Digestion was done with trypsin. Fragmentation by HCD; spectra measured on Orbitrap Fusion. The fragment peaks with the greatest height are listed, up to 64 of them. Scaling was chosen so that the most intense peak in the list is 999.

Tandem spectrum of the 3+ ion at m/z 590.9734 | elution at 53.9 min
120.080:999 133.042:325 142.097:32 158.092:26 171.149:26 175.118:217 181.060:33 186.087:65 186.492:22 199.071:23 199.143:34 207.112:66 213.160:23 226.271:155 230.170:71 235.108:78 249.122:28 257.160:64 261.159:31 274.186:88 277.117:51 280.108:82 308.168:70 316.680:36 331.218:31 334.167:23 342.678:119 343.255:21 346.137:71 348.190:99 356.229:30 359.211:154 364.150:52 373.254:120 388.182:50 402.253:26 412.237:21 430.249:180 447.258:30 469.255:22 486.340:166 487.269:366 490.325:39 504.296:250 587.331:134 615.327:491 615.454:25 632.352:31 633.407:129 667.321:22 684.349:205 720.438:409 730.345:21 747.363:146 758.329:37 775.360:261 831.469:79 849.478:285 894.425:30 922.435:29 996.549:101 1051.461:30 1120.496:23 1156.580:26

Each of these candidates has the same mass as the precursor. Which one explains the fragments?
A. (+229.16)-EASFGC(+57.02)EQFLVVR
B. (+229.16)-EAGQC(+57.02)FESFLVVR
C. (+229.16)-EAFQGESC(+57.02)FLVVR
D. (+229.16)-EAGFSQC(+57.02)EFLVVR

Choice B ((+229.16)-EAGQC(+57.02)FESFLVVR). Match counts for b and y ions: 7 for A, 16 for B, 7 for C and 8 for D.

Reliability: 0.99
Peak labels: {"imm(F)": 120.080, "imm(C(cam))": 133.042, "y1-NH3+": 158.092, "int(VV-CO)": 171.149, "y1+": 175.118, "int(GQ)": 186.087, "int(VV)": 199.143, "int(SF-CO)": 207.112, "int(LV)": 213.160, "tag ion": 230.170, "int(SF)": 235.108, "int(FE-CO)": 249.122, "y2-NH3+": 257.160, "int(FL)": 261.159, "y2+": 274.186, "int(FE)": 277.117, "a1+": 331.218, "int(FES-H2O)": 346.137, "int(SFL)": 348.190, "y3-NH3+": 356.229, "b1+": 359.211, "int(FES)": 364.150, "y3+": 373.254, "a2+": 402.253, "b2-H2O+": 412.237, "b2+": 430.249, "int(SFLV)": 447.258, "b3-H2O+": 469.255, "y4+": 486.340, "b3+": 487.269, "a4+": 587.331, "b4+": 615.327, "y5+": 633.407, "y6+": 720.438, "a5+": 747.363, "b5-NH3+": 758.329, "b5+": 775.360, "y7-H2O+": 831.469, "y7+": 849.478, "a6+": 894.425, "b6+": 922.435, "y8+": 996.549, "b7+": 1051.461, "b8-H2O+": 1120.496, "y9+": 1156.580}